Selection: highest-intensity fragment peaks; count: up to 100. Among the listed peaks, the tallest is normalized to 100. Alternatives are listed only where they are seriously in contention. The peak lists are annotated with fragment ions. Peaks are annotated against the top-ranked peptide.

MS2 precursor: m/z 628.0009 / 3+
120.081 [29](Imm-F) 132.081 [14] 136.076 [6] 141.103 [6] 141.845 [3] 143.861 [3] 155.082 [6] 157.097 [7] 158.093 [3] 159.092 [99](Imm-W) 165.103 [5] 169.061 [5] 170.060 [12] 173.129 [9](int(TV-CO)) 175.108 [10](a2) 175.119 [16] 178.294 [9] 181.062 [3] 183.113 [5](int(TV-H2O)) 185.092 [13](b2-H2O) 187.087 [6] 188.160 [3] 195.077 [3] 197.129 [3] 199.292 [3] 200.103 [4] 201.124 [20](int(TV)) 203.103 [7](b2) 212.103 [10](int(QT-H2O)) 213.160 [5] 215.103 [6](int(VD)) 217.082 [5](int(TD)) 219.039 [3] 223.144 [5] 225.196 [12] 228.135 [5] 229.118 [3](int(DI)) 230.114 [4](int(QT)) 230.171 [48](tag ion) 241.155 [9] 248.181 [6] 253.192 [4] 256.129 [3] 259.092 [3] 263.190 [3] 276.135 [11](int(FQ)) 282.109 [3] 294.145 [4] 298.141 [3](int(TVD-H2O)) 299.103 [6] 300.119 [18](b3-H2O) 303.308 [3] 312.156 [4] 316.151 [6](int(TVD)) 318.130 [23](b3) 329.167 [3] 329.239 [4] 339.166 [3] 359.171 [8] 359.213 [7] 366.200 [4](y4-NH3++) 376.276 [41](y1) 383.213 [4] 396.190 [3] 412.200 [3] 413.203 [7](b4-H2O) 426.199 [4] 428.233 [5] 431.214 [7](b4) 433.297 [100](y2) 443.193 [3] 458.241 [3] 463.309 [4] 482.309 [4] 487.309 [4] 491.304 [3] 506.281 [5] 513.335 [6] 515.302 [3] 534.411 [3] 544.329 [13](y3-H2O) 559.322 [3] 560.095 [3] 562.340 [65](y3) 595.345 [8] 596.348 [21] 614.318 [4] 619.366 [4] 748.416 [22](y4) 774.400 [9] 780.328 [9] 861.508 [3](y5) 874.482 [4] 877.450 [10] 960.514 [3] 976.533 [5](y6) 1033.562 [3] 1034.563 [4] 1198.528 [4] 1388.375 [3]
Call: TTDIFQTVDLWEGK[+229.1629] (confident)
Modified residues: a TMT 6/10/11-plex tag on K14
Calculated monoisotopic mass: 1880.9723 Da
Error: +4.6 ppm
Intensity explained: 62%
Cleavages seen: 9 of 13
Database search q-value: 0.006

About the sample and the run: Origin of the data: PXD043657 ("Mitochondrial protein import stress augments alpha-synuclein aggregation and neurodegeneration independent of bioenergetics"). The biological material was derived from Mus musculus. Sample details: material: spinal cord, Triton X-100 insoluble fraction; extract: 0.5% Triton X-100 insoluble fraction. Peptides were generated by digestion with trypsin. The data come from Orbitrap Fusion Lumos.